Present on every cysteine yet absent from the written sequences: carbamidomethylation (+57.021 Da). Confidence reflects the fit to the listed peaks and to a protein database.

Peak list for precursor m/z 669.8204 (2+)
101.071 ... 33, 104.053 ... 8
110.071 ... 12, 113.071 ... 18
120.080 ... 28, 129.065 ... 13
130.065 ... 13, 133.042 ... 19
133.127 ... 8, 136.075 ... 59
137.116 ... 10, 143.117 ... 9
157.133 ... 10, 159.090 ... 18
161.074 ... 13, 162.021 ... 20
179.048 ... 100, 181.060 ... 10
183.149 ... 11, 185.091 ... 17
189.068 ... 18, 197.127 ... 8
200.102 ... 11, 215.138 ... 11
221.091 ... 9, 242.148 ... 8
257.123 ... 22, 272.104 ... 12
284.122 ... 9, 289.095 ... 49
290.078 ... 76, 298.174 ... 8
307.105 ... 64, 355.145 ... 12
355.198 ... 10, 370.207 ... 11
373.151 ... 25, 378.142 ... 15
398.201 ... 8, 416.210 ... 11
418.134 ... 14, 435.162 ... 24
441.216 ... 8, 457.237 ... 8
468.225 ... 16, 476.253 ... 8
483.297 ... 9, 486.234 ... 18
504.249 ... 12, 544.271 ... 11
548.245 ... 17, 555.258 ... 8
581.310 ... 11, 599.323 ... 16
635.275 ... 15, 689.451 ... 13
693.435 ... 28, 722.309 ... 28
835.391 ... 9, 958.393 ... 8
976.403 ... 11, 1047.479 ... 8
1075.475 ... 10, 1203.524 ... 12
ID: GMTTLLSSLGAQC - 0.99
Modified residues: only the fixed ones
Chemical formula: C54H95N15O20S2
Monoisotopic mass: 1337.6319 Da
Matched intensity: 59%
Neutral mass: 1337.626 Da
Residues whose order the peaks leave open: G1-M2, T3-L5
Assigned peaks: 179.05 [y1]; 307.11 [y2]; 378.14 [y3]; 435.16 [y4]; 548.25 [y5]; 635.28 [y6]; 722.31 [y7]; 835.39 [y8]; 189.07 [b2]; 504.25 [b5]; 289.10 [y2-H2O]; 290.08 [y2-NH3]; 418.13 [y4-NH3]; 272.10 [b3-H2O]; 373.15 [b4-H2O]; 486.23 [b5-H2O]; 599.32 [b6-H2O]; 161.07 [a2]; 476.25 [a5]; 129.07 [internal-GA]; 197.13 [internal-TL-H2O]; 200.10 [internal-AQ]; 215.14 [internal-TL]; 242.15 [internal-LGA]; 257.12 [internal-GAQ]; 370.21 [internal-LGAQ]; 101.07 [immonium Q]; 104.05 [immonium M]; 133.04 [immonium C(cam)]

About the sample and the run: Source organism: Homo sapiens. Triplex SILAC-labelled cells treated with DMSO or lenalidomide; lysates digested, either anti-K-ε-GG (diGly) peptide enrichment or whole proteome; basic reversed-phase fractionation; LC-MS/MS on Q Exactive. Recorded for this sample: extract: whole proteome; method: triplex SILAC (light/medium/heavy), basic reversed-phase fractionation, Q Exactive; silac mix: light lenalidomide 1 uM, medium lenalidomide 10 uM, heavy DMSO; fraction: 23. Method used for fragmentation: HCD.